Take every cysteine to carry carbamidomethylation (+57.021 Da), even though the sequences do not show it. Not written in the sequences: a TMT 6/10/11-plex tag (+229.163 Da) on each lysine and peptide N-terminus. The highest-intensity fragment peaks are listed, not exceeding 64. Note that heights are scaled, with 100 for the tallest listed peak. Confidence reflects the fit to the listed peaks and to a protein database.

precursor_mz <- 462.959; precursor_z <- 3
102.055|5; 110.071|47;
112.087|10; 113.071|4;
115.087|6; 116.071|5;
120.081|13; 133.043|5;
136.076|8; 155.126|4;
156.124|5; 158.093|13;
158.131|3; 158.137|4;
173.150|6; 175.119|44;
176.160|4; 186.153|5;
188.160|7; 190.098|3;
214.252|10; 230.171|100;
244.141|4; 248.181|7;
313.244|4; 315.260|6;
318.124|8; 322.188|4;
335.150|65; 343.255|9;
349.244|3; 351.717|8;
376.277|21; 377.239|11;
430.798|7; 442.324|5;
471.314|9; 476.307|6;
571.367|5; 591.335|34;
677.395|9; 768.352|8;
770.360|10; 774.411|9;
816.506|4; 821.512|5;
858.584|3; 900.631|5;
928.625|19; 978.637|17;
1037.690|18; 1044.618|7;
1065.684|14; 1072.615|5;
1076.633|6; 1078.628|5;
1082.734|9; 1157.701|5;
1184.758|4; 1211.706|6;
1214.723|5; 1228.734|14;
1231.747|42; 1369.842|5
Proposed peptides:
- IVEKHFR: very high, 99%
Formula: C59[13C]8H109N15[15N]2O14
Matched intensity: 43%
Species: Homo sapiens
Marked peaks: imm E at 102.055, imm H at 110.071, imm R-17 at 112.087, imm F at 120.081, y1-17 at 158.093, y1 at 175.119, whole tag at 230.171, a1 at 315.260, y2 at 322.188, b1 at 343.255, b2 at 442.324, b3 at 571.367, y4 at 816.506, a4 at 900.631, b4 at 928.625, a5 at 1037.690, y6 at 1044.618, b5 at 1065.684

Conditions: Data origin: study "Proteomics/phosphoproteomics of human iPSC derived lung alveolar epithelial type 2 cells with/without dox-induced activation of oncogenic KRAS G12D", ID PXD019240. The sample was obtained from Homo sapiens. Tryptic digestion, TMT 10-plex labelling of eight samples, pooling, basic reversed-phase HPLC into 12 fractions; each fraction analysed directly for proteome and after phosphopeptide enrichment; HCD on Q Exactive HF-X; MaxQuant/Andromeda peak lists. Recorded for this sample: strain: iPSC line with NKX2-1 GFP and SFTPC tdTomato reporters; material: iPSC-derived alveolar epithelial type 2 cells; genotype: doxycycline-inducible KRAS G12D in AAVS1; extract: whole proteome; tmt mix: doxycycline vs vehicle. The sample was digested using trypsin. The experiment used Q Exactive HF-X as its mass spectrometer. Fragment m/z values are singly charged equivalents where a charge could be assigned, and as recorded otherwise.